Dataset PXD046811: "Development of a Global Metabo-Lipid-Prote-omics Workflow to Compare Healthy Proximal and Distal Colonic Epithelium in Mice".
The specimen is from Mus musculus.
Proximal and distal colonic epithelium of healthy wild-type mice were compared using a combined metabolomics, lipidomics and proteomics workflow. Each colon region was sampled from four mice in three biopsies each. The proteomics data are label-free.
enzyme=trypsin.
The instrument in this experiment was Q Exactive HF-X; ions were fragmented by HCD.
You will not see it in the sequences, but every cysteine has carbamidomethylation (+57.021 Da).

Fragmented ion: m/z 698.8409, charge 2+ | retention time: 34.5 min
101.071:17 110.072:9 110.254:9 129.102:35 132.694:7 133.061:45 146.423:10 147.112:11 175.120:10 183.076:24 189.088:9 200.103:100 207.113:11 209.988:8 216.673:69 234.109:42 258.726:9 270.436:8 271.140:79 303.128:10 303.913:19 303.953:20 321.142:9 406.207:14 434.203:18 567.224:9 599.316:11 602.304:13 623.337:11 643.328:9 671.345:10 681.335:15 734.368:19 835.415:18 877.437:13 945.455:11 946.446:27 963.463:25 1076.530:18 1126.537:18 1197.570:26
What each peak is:
133.06: y1
234.11: y2
321.14: y3
734.37: y7
835.42: y8
1126.54: y10
1197.57: y11
200.10: b2
271.14: b3
434.20: b4
963.46: b9
1076.53: b10
303.13: y3-H2O
946.45: y9-NH3
183.08: b2-NH3
406.21: a4
189.09: int(ST)
101.07: Imm-Q
Potential peptides:
1. AQAYQTGKDISTN, firm, 99%
Molecular formula: C58H93N17O23 | Calculated monoisotopic mass: 1395.6630 Da | Error: +3.0 ppm | Explained intensity: 61% | Protein's organism: Mus musculus | Termini: one end was not made by the enzyme | Residues the ladder does not order: A1-Q2, G7-D9